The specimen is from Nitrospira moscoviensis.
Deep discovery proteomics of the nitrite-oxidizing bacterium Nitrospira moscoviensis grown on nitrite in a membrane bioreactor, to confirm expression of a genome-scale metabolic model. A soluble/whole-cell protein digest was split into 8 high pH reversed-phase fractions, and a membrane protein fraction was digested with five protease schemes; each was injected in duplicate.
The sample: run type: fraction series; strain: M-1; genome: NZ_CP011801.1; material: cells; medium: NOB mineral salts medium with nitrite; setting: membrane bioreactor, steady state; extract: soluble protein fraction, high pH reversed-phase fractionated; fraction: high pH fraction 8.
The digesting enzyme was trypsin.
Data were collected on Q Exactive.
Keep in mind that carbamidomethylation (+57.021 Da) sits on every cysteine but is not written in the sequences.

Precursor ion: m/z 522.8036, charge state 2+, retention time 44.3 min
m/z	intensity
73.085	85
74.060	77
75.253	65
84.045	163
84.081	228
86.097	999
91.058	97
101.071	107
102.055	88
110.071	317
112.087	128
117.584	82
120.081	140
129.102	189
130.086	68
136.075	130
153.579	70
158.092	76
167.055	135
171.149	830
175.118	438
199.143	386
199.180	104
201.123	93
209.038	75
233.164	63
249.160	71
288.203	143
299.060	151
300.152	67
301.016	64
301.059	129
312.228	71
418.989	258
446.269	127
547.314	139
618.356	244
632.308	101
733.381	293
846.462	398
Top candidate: VVLDATASLR
Assignment confidence: 99%
Other possibilities: n/a
Mods: none; Molecular formula: C45H81N13O15; Monoisotopic mass: 1043.5975 Da; Share of listed intensity explained: 60%; Bond coverage: 7 of 9; Protein match: Uncharacterized protein (NITMOv2_4842, A0A0K2GJS9); Organism: Nitrospira moscoviensis; Measured neutral mass: 1043.593 Da; Order not shown by the fragments: A7-S8
Fragment ions: imm(L/I) = 86.097 | a2 = 171.149 | y1 = 175.118 | y8 = 846.462 | b2 = 199.143 | y7 = 733.381 | y6 = 618.356 | y2 = 288.203 | y5 = 547.314 | imm(R-NH3) = 112.087 | y4 = 446.269 | SL internal = 201.123 | imm(T) = 74.060 | y1-NH3 = 158.092 | b3 = 312.228 | LDA internal = 300.152